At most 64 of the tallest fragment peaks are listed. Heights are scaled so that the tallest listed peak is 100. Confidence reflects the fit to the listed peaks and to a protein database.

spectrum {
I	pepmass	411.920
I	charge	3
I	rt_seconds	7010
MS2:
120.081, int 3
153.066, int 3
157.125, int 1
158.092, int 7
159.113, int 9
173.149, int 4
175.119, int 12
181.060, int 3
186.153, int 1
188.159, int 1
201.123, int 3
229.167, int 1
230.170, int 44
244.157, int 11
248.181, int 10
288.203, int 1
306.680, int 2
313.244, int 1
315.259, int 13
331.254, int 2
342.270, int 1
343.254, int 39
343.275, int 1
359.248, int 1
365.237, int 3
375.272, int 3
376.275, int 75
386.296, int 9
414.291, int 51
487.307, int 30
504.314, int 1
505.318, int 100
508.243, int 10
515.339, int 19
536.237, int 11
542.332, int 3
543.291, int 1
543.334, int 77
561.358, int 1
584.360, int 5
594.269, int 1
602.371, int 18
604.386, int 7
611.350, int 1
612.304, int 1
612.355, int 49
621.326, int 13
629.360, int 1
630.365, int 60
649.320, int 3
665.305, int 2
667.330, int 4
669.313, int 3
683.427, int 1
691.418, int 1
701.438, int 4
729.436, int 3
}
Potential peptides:
* (tmt)-LAESVEK(tmt): very high, 99%
Chemical formula: C49[13C]8H98N10[15N]2O17; Theoretical neutral mass: 1232.7382 Da; Backbone bonds with an ion: 6 of 6; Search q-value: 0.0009; Protein's organism: Homo sapiens; Order taken from the database: none
Assigned peaks: y2 (505.318); b3 (543.334); y1 (376.275); b4 (630.365); b2 (414.291); b4-18 (612.355); tag ion (230.170); b1 (343.254); y2-18 (487.307); a3 (515.339); a4 (602.371); a1 (315.259); y2-18(2+) (244.157); a2 (386.296); y3 (604.386); a5 (701.438); b5 (729.436); y1-17 (359.248); y4 (691.418)

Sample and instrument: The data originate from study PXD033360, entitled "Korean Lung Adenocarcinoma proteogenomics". This one is from Homo sapiens. Recorded for this sample: material: lung tissue; clinical group: never-smoker lung adenocarcinoma without EGFR or ALK alteration; extract: tryptic peptides, high-pH reversed-phase fraction, global proteome; fraction: 14. The peptides come from proteins digested with trypsin. The instrument was Q Exactive, and the fragmentation method was HCD.